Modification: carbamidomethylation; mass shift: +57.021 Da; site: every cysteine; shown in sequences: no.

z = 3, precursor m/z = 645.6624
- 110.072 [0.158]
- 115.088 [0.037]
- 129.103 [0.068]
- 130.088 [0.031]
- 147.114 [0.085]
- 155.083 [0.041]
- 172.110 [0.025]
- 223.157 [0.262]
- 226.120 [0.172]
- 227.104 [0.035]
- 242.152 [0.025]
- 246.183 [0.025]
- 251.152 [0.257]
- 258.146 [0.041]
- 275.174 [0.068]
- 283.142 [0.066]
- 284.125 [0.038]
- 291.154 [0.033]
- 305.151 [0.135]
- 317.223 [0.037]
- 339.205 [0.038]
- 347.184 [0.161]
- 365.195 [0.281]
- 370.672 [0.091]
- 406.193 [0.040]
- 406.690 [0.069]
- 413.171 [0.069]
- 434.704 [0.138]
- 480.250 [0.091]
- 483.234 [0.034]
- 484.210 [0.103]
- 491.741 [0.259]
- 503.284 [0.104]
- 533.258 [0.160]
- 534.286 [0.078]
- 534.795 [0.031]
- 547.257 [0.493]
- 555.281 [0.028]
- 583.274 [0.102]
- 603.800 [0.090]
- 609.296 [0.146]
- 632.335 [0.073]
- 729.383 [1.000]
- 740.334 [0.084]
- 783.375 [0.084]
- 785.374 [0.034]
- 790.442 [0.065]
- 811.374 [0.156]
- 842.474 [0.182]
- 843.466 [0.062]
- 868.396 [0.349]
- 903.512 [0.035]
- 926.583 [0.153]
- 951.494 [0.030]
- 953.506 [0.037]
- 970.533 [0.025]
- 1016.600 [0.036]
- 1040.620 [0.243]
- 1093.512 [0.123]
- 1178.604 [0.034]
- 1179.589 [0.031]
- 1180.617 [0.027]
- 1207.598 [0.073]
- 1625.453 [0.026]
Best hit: RWHEMAGPQLPEGEAVK (confidence 0.99)
Mods: none
Formula: C85H131N25O25S
Calculated monoisotopic mass: 1933.9469 Da
Error: +9.6 ppm
Matched intensity: 68%
Bonds covered: 13 of 16
Source protein: Mesoderm induction early response protein 2 (MIER2, Q8N344)
Location: 249-265
Species: Homo sapiens
Identified fragments: {"imm(H)": 110.072, "y1-H2O": 129.103, "y1-NH3": 130.088, "y1": 147.114, "GP internal": 155.083, "PQ internal": 226.120, "PE internal": 227.104, "QL internal": 242.152, "y2": 246.183, "GPQ internal": 283.142, "PEG internal": 284.125, "b4²⁺": 305.151, "y3": 317.223, "PQL internal": 339.205, "y7²⁺": 365.195, "b5²⁺": 370.672, "b6²⁺": 406.193, "PEGE internal": 413.171, "b7²⁺": 434.704, "b3": 480.250, "b8²⁺": 483.234, "PEGEA internal": 484.210, "y5": 503.284, "b9²⁺": 547.257, "PEGEAV internal": 583.274, "b10²⁺": 603.800, "b4": 609.296, "y6": 632.335, "y7": 729.383, "b5": 740.334, "a6": 783.375, "b6": 811.374, "y8": 842.474, "b7": 868.396, "y9-NH3": 953.506, "y9": 970.533, "b9": 1093.512, "y12-NH3": 1178.604}

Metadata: The sample comes from Homo sapiens. The protease used was trypsin. The fragments were produced by HCD.